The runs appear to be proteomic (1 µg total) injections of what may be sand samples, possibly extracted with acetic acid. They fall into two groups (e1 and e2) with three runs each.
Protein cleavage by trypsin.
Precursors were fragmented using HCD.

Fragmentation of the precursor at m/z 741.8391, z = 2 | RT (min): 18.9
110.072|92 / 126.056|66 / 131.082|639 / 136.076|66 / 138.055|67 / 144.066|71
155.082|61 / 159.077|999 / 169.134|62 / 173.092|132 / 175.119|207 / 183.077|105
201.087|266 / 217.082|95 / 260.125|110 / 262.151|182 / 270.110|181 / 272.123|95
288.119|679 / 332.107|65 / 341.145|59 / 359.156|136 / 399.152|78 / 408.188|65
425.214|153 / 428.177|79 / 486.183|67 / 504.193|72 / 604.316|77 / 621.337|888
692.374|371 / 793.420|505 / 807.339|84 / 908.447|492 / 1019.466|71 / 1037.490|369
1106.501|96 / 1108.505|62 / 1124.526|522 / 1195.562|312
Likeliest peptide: SAEASEDTAPVYSR
How sure: 99%
Mods: none
Error: +0.2 ppm
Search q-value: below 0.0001
Fragment assignments: 131.082 a2, 136.076 immonium Y, 155.082 int TA-H2O, 159.077 b2, 173.092 int TA, 175.119 y1, 183.077 int AE-H2O, 201.087 int AE, 217.082 int SE, 260.125 a3, 262.151 y2, 270.110 b3-H2O, 272.123 int AEA, 288.119 b3, 332.107 int SED, 341.145 b4-H2O, 359.156 b4, 408.188 y3-NH3, 425.214 y3, 428.177 b5-H2O, 604.316 y5-NH3, 621.337 y5, 692.374 y6, 793.420 y7, 908.447 y8, 1037.490 y9, 1124.526 y10, 1195.562 y11